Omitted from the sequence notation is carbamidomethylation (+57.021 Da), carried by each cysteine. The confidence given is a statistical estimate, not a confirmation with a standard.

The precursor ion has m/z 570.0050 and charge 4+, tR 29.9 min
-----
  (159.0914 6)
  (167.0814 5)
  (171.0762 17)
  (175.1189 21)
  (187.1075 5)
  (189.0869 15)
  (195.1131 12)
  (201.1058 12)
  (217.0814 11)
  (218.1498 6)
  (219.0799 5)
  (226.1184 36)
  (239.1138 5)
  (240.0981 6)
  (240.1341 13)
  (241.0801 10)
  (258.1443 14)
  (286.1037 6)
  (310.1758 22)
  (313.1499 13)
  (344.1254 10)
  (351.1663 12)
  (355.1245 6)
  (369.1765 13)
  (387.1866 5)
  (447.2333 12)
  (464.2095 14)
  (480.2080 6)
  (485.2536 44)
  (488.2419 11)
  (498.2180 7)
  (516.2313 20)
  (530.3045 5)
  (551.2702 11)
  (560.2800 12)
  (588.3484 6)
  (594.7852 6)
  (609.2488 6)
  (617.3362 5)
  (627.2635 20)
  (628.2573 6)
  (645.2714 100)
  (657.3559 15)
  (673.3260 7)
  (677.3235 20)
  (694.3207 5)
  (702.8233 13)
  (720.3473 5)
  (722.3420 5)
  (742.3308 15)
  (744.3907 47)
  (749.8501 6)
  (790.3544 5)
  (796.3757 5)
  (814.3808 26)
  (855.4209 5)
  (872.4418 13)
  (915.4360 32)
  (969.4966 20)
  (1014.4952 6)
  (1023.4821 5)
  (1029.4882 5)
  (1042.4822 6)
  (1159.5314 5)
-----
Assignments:
310.1758  y2
447.2333  y3
677.3235  y5
814.3808  y6
915.4360  y7
1014.4952  y8
551.2702  y9^2
594.7852  y10^2
702.8233  y12^2
258.1443  b2
387.1866  b3
516.2313  b4
645.2714  b5
742.3308  b6
796.3757  y6-H2O
240.1341  b2-H2O
369.1765  b3-H2O
498.2180  b4-H2O
627.2635  b5-H2O
171.0762  internal TS-H2O
187.1075  internal SV
189.0869  internal TS
217.0814  internal DT
239.1138  internal TH
344.1254  internal PMD
Candidate: KEEEEPMDTSSVTHTEHYK, almost certain, 98%
Mods: none | Theoretical neutral mass: 2275.9903 Da | Backbone bonds with an ion: 14 of 18 | Organism: Homo sapiens | Neutral mass: 2275.991 Da | Residues whose order the peaks leave open: K1-E2, D8-T9, T15-E16, Y18-K19

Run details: This one is from Homo sapiens. The spectra were recorded with HCD fragmentation.